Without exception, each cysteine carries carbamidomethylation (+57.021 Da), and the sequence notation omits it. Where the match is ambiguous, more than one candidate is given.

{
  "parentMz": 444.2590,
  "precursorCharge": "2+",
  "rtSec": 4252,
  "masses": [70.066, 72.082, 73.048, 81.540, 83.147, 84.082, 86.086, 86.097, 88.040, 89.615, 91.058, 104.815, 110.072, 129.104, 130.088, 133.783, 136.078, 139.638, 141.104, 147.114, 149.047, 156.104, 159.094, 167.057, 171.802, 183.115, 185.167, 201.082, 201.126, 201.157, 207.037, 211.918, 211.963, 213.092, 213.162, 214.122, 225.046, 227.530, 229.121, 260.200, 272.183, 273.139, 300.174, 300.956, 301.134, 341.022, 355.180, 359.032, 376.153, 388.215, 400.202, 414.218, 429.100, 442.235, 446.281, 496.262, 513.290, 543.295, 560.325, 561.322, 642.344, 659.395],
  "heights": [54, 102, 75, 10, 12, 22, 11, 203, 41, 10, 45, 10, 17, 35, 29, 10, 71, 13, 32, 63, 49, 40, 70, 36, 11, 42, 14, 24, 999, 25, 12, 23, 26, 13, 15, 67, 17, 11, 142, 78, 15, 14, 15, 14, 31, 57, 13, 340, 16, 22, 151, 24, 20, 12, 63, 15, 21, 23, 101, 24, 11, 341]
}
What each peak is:
| m/z | ion |
|---|---|
| 147.114 | y1 +K |
| 260.200 | y2 +L |
| 446.281 | y3 +W |
| 560.325 | y4 +N |
| 659.395 | y5 +V |
| 229.121 | b2 +DI |
| 442.235 | b4 +VN |
| 129.104 | y1-H2O |
| 130.088 | y1-NH3 |
| 543.295 | y4-NH3 |
| 88.040 | a1 |
| 201.126 | a2 |
| 185.167 | int(IV-CO) |
| 213.162 | int(IV) |
| 214.122 | int(VN) |
| 273.139 | int(NW-CO) |
| 300.174 | int(WL) |
| 301.134 | int(NW) |
| 400.202 | int(VNW) |
| 414.218 | int(NWL) |
| 513.290 | int(IVNW) |
| 72.082 | imm. V |
| 84.082 | imm. K-NH3 |
| 86.097 | imm. L/I |
| 159.094 | imm. W |
Peptide: DIVNWLK
How sure: 0.98
Theoretical neutral mass: 886.4913 Da; Explained intensity: 68%; Bonds covered: 5 of 6; Protein match: Protein disulfide-isomerase (P4HB, P07237); Position in protein: 124-130; Species: Homo sapiens; Observed mass: 886.503 Da; Cleavage: one end was not made by the enzyme; Order taken from the database: D1-I2

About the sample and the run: This one is from Homo sapiens. Conditions of this sample: strain: HK-2; material: cells. Digested with trypsin. Instrument: Q Exactive; fragmentation: HCD.